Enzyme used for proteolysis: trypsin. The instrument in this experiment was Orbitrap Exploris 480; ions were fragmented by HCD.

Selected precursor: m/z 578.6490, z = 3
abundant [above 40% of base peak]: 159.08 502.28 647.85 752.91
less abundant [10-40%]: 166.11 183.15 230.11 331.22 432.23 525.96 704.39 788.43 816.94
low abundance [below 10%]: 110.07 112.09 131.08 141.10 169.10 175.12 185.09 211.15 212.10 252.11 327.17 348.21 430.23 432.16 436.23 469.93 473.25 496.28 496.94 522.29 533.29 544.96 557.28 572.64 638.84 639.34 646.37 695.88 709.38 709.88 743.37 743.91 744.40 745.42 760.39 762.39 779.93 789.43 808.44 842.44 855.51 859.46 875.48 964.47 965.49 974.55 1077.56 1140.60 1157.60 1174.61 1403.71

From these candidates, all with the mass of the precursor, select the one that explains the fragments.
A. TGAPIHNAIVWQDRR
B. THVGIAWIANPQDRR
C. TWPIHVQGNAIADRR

Option A, TGAPIHNAIVWQDRR.

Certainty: almost certain
Matched peaks: imm. H = 110.07, imm. R-17 = 112.09, a2 = 131.08, internal AP-28 = 141.10, b2 = 159.08, y2(2+) = 166.11, internal AP = 169.10, y1 = 175.12, internal PI-28 = 183.15, internal PI = 211.15, b3-18 = 212.10, b3 = 230.11, internal HN = 252.11, b4 = 327.17, y2 = 331.22, internal PIH = 348.21, y6(2+) = 430.23, internal IHNA = 436.23, y12(3+) = 502.28, y8(2+) = 522.29, y13(3+) = 525.96, internal PIHNA = 533.29, y14(3+) = 544.96, y4-17 = 557.28, p-18(3+) = 572.64, y10-18(2+) = 638.84, y10-17(2+) = 639.34, internal PIHNAI = 646.37, y10(2+) = 647.85, y11-17(2+) = 695.88, y11(2+) = 704.39, y5-17 = 743.37, y12-18(2+) = 743.91, y12-17(2+) = 744.40, y12(2+) = 752.91, y5 = 760.39, b8 = 762.39, y13-17(2+) = 779.93, y13(2+) = 788.43, y14-17(2+) = 808.44, y14(2+) = 816.94, y6-17 = 842.44, y6 = 859.46, b9 = 875.48, b10 = 974.55, y9-17 = 1140.60, b13 = 1403.71